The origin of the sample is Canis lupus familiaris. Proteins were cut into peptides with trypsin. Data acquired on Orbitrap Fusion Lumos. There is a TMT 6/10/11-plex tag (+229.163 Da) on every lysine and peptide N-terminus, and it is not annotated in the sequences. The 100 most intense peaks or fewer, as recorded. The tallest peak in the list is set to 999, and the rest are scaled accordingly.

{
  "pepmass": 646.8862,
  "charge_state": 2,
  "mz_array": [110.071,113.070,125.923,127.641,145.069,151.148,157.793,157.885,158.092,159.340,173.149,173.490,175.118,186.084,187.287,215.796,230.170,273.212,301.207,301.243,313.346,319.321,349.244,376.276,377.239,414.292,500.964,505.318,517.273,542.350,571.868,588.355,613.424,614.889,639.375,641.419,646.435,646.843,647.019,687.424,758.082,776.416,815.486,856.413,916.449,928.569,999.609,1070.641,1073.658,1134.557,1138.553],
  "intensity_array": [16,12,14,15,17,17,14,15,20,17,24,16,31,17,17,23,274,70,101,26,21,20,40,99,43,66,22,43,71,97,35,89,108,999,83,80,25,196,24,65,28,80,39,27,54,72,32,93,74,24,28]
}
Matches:
1. ALQVM(ox)EK	near certain
Modified residues: oxidation on M5
Molecular formula: C51[13C]8H103N11[15N]2O16S
Intensity explained: 62%
Bond coverage: 6 of 6
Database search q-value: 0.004
Fragment ions: y1 376.276, y2 505.318, b1 301.207, b2 414.292, b3 542.350, b4 641.419, y3-64 588.355, y4-64 687.424, y5-64 815.486, y6-64 928.569, a1 273.212, a4 613.424, p-64^2 614.889, intact tag 230.170